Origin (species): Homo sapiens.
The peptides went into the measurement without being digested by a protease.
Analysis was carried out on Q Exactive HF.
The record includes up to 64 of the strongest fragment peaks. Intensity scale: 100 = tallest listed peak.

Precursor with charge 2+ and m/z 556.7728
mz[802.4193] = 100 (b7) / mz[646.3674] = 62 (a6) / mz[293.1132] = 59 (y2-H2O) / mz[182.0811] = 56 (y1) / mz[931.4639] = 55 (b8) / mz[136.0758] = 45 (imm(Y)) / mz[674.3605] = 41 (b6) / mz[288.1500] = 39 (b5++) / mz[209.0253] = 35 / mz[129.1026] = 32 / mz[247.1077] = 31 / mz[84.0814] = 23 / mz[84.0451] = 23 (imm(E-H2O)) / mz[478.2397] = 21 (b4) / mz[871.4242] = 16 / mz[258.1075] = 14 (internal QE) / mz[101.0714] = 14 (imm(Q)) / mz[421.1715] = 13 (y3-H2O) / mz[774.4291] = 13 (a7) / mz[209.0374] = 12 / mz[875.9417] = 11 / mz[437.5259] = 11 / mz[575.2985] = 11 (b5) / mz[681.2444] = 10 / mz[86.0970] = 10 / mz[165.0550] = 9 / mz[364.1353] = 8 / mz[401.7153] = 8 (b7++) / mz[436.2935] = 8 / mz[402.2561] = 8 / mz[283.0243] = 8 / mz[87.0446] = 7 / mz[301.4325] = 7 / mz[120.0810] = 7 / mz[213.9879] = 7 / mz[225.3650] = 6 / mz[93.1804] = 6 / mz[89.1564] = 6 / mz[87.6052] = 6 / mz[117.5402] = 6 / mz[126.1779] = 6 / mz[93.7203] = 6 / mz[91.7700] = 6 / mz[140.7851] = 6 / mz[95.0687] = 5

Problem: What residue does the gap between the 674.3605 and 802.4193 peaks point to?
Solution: A gap of 128.0588 fits glutamine (Q), residue mass 128.0586.

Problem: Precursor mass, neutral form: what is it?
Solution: Neutral mass: 1111.531 Da; formula: (m/z − 1.00728) × 2.

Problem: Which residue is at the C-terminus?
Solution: Y, that is, tyrosine.

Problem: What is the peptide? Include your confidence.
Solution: GRTYPVQEY, near certain

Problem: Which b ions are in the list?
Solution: b4, b5, b6, b7 and b8.

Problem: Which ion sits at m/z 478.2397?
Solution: The ion at m/z 478.2397 is b4, corresponding to the first 4 residues (GRTY), charge 1+.

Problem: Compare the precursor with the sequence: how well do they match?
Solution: By calculation the m/z is 556.7722, which means an error of +1.1 ppm.

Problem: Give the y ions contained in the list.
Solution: y1.